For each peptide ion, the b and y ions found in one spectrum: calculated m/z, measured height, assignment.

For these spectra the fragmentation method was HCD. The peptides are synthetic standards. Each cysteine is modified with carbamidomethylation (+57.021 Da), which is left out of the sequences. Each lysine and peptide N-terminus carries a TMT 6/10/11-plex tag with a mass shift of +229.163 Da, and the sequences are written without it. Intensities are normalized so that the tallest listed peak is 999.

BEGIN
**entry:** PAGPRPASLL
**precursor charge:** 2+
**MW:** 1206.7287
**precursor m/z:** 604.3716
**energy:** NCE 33
# MZ	rel_int	Annotation
538.8243	999	b9^2
354.7213	699	b5^2
482.2823	400	b8^2
398.2601	380	b2
500.3079	320	y5
455.2816	270	b3
810.4832	220	y8
245.1860	210	y2
708.4354	170	b5
881.5203	160	y9
753.4617	130	y7
438.7663	110	b7^2
132.1019	80	y1
332.2180	50	y3
963.5573	50	b8
403.2551	40	y4
327.2230	30	b1
1076.6414	30	b9
552.3343	20	b4
END

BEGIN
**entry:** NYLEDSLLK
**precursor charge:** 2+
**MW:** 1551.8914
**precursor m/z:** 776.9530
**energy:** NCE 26
# MZ	rel_int	Annotation
864.4301	999	b5
689.4759	979	y4
376.2757	500	y1
344.2131	330	b1
1177.6302	310	b8
507.2765	300	b2
749.4031	300	b4
933.5454	300	y6
620.3605	290	b3
804.5028	270	y5
1046.6295	250	y7
489.3598	240	y2
1209.6929	220	y8
1064.5461	200	b7
951.4621	150	b6
602.4438	100	y3
END

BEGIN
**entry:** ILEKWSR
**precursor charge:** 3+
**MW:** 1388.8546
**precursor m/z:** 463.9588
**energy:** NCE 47
# MZ	rel_int	Annotation
175.1190	999	y1
343.2543	919	b1
456.3383	529	b2
585.3809	529	b3
471.8231	340	b4^2
262.1510	240	y2
448.2303	180	y3
403.2477	120	y4^2
524.3110	120	y6^2
467.7690	40	y5^2
1047.6149	40	y6
805.4882	30	y4
934.5308	30	y5
END

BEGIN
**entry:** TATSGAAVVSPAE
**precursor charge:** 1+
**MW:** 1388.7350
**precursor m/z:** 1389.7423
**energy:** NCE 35
# MZ	rel_int	Annotation
789.4304	999	b7
718.3933	669	b6
888.4988	589	b8
647.3562	270	b5
987.5672	210	b9
402.2550	180	b2
503.3027	170	b3
331.2179	140	b1
590.3347	130	b4
316.1503	80	y3
1074.5992	70	b10
403.1823	40	y4
219.0975	20	y2
END

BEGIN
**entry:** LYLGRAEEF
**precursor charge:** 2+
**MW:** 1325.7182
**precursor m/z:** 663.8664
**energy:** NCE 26
# MZ	rel_int	Annotation
581.3269	999	b8^2
516.8056	519	b7^2
984.4785	430	y8
343.2543	390	b1
416.7657	230	b5^2
506.3176	210	b2
619.4017	180	b3
821.4152	150	y7
708.3311	90	y6
452.2843	60	b6^2
676.4232	60	b4
295.1288	50	y2
END

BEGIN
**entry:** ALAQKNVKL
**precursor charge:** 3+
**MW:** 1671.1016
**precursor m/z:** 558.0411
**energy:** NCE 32
# MZ	rel_int	Annotation
686.4580	999	y8^2
629.9160	970	y7^2
542.8476	680	b6^2
301.2073	608	b1
414.2914	579	b2
592.3818	565	b7^2
702.4711	565	y4
485.8261	550	b5^2
489.3598	550	y2
594.3975	449	y6^2
530.3682	405	y5^2
485.3285	376	b3
588.4282	246	y3
613.3871	232	b4
END

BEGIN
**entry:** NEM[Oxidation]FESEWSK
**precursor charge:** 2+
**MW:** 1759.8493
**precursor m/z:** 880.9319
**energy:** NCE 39
# MZ	rel_int	Annotation
473.2557	999	b2
344.2131	789	b1
463.3078	749	y2
376.2757	679	y1
865.4617	340	y5
778.4297	180	y4
1141.5728	130	y7
994.5043	120	y6
620.2911	90	b3
896.4022	40	b5
767.3596	30	b4
1112.4768	30	b7
983.4341	20	b6
709.3290	10	y9^2
END

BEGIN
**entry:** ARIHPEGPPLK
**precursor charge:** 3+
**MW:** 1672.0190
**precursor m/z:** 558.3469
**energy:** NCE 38
# MZ	rel_int	Annotation
586.4125	999	y3
376.2757	759	y1
740.4868	729	y5
467.2770	579	b6^2
707.4514	549	b4
354.2293	529	b4^2
342.2363	480	y4^2
495.7878	450	b7^2
544.3141	430	b8^2
683.4653	340	y4
489.3598	250	y2
483.7947	210	y7^2
457.3084	200	b2
966.5822	200	y7
293.7099	190	y3^2
229.1579	140	b2^2
402.7557	130	b5^2
869.5294	130	y6
592.8405	120	b9^2
570.3925	110	b3
990.5682	110	b7
933.5468	100	b6
552.3242	80	y8^2
649.3826	80	b10^2
301.2073	30	b1
END

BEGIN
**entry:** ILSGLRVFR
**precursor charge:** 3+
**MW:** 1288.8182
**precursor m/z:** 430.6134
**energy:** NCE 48
# MZ	rel_int	Annotation
343.2543	999	b1
175.1190	939	y1
456.3383	290	b2
322.1874	280	y2
421.2558	230	y3
543.3704	170	b3
600.3918	170	b4
435.2921	80	b6^2
474.2929	60	y8^2
417.7509	40	y7^2
374.2348	30	y6^2
713.4759	30	b5
289.1821	20	y4^2
345.7241	20	y5^2
834.4944	10	y7
947.5785	10	y8
END

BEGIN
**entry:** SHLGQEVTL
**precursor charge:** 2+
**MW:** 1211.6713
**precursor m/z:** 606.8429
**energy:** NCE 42
# MZ	rel_int	Annotation
454.2611	999	b2
376.7163	659	b5^2
441.2375	420	b6^2
624.3667	330	b4
312.6870	320	b4^2
567.3452	270	b3
317.2022	180	b1
233.1496	170	y2
752.4252	130	b5
881.4678	80	b6
132.1019	60	y1
490.7718	20	b7^2
END

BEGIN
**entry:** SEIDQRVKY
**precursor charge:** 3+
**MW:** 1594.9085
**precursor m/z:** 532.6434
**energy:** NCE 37
# MZ	rel_int	Annotation
461.7872	999	y5^2
674.3558	639	b4
446.2448	120	b2
539.3391	100	y2
638.4075	90	y3
559.3289	70	b3
317.2022	20	b1
479.7614	20	b6^2
575.8427	20	y7^2
640.3640	20	y8^2
182.0812	10	y1
802.4144	10	b5
END

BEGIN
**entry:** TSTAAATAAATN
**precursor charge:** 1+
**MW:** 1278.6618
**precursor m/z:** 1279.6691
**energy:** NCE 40
# MZ	rel_int	Annotation
590.3347	999	b4
661.3718	969	b5
519.2976	739	b3
732.4089	569	b6
418.2499	390	b2
331.2179	320	b1
833.4566	320	b7
904.4937	130	b8
975.5308	70	b9
133.0608	30	y1
234.1084	30	y2
1046.5680	10	b10
END

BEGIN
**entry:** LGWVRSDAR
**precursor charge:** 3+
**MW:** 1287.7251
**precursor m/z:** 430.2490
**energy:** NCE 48
# MZ	rel_int	Annotation
246.1561	999	y2
175.1190	519	y1
400.2757	440	b2
343.2543	210	b1
586.3550	120	b3
448.2150	70	y4
361.1830	30	y3
522.2954	30	b7^2
685.4235	20	b4
421.2659	10	b5^2
END

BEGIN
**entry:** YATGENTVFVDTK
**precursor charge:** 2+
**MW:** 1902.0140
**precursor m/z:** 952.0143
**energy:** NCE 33
# MZ	rel_int	Annotation
477.3234	999	y2
393.2336	355	b1
464.2707	289	b2
592.3503	266	y3
838.4872	266	y5
376.2757	200	y1
1065.5414	178	b8
1426.7052	178	b11
565.3184	155	b3
691.4188	155	y4
751.3824	155	b5
966.4730	155	b7
1212.6099	133	b9
865.4253	111	b6
937.5556	89	y6
622.3398	67	b4
1038.6033	67	y7
1152.6462	67	y8
1311.6782	67	b10
1338.7102	67	y10
1439.7579	67	y11
1510.7950	67	y12
1281.6888	22	y9
END